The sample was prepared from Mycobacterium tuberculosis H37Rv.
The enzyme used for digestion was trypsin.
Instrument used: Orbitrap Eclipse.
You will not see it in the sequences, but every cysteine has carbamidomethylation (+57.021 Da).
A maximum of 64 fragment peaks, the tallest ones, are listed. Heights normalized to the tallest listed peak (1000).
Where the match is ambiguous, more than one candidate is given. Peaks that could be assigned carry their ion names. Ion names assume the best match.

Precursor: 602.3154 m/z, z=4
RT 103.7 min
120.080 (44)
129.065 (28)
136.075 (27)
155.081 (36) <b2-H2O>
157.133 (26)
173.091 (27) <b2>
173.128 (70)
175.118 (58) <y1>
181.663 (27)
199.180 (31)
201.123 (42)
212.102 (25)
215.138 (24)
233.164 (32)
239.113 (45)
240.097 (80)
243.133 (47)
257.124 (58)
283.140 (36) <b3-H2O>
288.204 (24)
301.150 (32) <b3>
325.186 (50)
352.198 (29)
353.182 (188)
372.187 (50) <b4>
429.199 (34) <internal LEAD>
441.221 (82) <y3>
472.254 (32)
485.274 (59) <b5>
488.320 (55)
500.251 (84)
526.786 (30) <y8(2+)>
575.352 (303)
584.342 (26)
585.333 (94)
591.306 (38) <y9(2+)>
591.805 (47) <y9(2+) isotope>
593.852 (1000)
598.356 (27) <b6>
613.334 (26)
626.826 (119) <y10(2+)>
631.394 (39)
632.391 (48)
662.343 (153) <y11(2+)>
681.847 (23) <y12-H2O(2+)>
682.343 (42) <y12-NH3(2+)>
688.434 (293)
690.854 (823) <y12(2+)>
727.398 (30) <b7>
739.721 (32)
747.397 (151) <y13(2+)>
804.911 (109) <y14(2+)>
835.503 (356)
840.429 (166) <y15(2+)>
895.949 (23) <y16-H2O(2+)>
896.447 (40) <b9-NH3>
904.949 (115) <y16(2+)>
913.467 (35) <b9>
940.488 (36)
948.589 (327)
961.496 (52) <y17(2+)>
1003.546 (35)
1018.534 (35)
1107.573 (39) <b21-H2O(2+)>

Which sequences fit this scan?
1) ATQALLEADIGAAEQVIRDHER - 99%
Likely co-fragmented peptide: QQLFLSSLLR, charge 2, m/z 602.86; its peaks: b2 257.124, y2 288.204, y4 488.320, y5 575.352, y6 688.434, y7 835.503, y8 948.589